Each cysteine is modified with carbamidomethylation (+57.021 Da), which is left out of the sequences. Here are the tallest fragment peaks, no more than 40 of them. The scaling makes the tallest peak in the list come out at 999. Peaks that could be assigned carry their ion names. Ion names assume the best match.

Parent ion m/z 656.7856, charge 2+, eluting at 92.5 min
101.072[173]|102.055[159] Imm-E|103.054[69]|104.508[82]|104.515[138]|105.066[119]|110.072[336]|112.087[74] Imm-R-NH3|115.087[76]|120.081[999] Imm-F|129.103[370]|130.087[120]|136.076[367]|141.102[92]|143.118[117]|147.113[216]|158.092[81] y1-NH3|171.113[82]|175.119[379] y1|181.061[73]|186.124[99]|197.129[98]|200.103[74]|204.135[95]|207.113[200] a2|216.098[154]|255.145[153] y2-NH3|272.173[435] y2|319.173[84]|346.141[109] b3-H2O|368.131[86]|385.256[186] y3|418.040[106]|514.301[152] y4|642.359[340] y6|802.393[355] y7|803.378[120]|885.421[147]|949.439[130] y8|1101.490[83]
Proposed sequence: FSEM[Oxidation]CGAEIPR, secure, 99%
Modifications: oxidation on M4; Chemical formula: C54H85N15O19S2; Calculated mass: 1311.5588 Da; Mass error: -1.6 ppm; Share of listed intensity explained: 51%; Bonds covered: 7 of 10

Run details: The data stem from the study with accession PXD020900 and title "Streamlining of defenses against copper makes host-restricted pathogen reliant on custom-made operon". Sample from Bordetella bronchiseptica. Experimental condition: material: cells; medium: Stainer-Scholte medium. Protease: trypsin. The peptides were measured on Q Exactive.